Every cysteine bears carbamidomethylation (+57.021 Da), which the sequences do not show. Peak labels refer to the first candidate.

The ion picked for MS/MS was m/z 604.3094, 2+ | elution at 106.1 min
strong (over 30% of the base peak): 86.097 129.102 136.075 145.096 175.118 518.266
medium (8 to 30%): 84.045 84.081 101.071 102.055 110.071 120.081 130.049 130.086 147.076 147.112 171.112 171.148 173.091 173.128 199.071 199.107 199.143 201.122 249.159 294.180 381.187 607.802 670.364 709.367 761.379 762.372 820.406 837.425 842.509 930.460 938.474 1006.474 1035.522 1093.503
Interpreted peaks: y1 +K (147.112), y2 +F (294.180), y6 (709.367), y7 +Q (837.425), y8 +T (938.474), y9 +P (1035.522), y9^2 (518.266), b2 +TA (173.091), y1-H2O (129.102), y1-NH3 (130.086), y7-NH3 (820.406), a2 (145.096), immonium Q-NH3 (84.045), immonium K-NH3 (84.081), immonium Q (101.071), immonium F (120.081)
Assignment: TAPTQGQVMFK
Confidence: 99%
PTMs: none
Calculated mass: 1206.6067 Da
Mass error: -2.0 ppm
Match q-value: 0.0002
Observed mass: 1206.604 Da
Order taken from the database: T1-A2, G6-M9

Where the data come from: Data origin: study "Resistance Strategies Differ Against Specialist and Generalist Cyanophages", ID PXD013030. The sample: organism: Synechococcus; treatment: cyanophage infection. Enzyme used for proteolysis: trypsin. Run on Q Exactive, fragmented with HCD.